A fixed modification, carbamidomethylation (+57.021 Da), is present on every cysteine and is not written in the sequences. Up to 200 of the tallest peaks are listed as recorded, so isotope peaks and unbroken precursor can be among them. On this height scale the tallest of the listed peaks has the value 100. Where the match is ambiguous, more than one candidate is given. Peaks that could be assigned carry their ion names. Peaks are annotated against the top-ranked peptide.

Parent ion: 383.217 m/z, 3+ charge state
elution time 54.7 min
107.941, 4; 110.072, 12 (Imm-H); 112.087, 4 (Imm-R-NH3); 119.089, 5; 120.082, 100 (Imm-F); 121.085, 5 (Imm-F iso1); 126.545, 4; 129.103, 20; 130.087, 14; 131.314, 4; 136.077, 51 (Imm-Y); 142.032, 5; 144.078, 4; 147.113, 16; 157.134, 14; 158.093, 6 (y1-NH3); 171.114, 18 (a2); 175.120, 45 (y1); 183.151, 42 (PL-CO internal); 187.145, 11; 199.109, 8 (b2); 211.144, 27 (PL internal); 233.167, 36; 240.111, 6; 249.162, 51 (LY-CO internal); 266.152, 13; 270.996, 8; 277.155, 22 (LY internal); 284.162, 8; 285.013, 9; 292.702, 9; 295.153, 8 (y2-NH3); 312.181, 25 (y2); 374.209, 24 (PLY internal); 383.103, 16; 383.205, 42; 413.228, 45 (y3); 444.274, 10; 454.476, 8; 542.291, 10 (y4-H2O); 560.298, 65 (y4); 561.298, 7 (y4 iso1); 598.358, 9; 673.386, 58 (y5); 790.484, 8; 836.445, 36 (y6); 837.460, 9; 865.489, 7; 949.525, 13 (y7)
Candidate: TPLYLFTHR
Confidence in the match: 99%
Mods: none
Molecular formula: C55H82N14O13
Explained intensity: 70%
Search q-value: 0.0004
Precursor neutral mass: 1146.629 Da

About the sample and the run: The protease used was trypsin. Spectra from Orbitrap Fusion Lumos, fragmentation method HCD.